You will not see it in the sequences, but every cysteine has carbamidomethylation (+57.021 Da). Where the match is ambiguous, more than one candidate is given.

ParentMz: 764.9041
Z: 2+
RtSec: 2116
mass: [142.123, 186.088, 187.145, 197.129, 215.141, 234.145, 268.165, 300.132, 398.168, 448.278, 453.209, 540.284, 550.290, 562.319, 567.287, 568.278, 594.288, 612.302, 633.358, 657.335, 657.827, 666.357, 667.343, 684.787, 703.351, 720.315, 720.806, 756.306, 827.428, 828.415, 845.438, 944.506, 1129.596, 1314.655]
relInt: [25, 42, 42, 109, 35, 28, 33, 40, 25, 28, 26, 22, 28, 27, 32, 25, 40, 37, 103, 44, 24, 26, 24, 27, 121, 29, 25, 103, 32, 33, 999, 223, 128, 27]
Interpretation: LTANGQVPDANTLSK
P(correct): 99%
Error: +2.9 ppm
Cleavages seen: 8 of 14
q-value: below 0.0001
From protein: Ribosomal protein P2 (BruAb1_0456, Q57ET3)
Residues: 164-178
Organism: Brucella abortus
Measured neutral mass: 1527.794 Da
Residues the ladder does not order: L1-T2, A3-N4, G5-Q6, P8-D9, T12-L13, S14-K15
Marked peaks: {"y2": 234.145, "y4": 448.278, "y5": 562.319, "y6": 633.358, "y8": 845.438, "y9": 944.506, "y11": 1129.596, "y13": 1314.655, "y13++": 657.827, "b2": 215.141, "y8-H2O": 827.428, "y8-NH3": 828.415, "b2-H2O": 197.129, "b3-H2O": 268.165, "b6-H2O": 567.287, "b6-NH3": 568.278, "b7-H2O": 666.357, "b7-NH3": 667.343, "a2": 187.145, "internal-AN": 186.088, "internal-NGQ": 300.132, "internal-PDAN": 398.168, "internal-PDANTL": 612.302}

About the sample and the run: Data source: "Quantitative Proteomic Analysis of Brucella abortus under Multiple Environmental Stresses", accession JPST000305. The sample was prepared from Brucella abortus. Sample conditions: strain: 104-M; material: cells. Digest: trypsin. The instrument used was Q Exactive.